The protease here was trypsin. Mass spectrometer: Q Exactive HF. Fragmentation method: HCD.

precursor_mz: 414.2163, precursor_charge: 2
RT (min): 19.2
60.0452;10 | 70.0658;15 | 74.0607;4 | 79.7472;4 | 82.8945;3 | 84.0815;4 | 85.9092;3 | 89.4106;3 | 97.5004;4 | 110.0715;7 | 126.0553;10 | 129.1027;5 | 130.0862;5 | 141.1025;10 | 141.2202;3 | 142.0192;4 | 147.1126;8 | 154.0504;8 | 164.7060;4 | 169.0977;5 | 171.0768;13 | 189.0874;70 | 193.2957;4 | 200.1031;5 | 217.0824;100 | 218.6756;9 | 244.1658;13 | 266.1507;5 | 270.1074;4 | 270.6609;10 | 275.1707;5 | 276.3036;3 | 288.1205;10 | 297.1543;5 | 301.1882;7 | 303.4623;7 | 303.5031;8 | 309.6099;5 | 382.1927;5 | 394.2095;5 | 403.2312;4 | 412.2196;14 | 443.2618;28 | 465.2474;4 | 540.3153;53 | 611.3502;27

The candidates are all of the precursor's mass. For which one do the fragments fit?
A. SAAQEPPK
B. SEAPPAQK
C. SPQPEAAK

B, that is, SEAPPAQK. b and y ions matched in the spectrum: 2 for A, 8 for B and 1 for C.

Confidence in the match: almost certain, 99%
Matched peaks:
- b2, 217.0824
- a2, 189.0874
- y5, 540.3153
- y4, 443.2618
- y6, 611.3502
- imm P, 70.0658
- internal AP-CO, 141.1025
- a1, 60.0452
- b3, 288.1205
- y5++, 270.6609
- y1, 147.1126
- y1-H2O, 129.1027
- internal PPAQ, 394.2095
- internal AP, 169.0977
- internal APP, 266.1507
- internal AQ, 200.1031
- internal PAQ, 297.1543
- y1-NH3, 130.0862
- y2, 275.1707
- imm K-NH3, 84.0815
- b3-H2O, 270.1074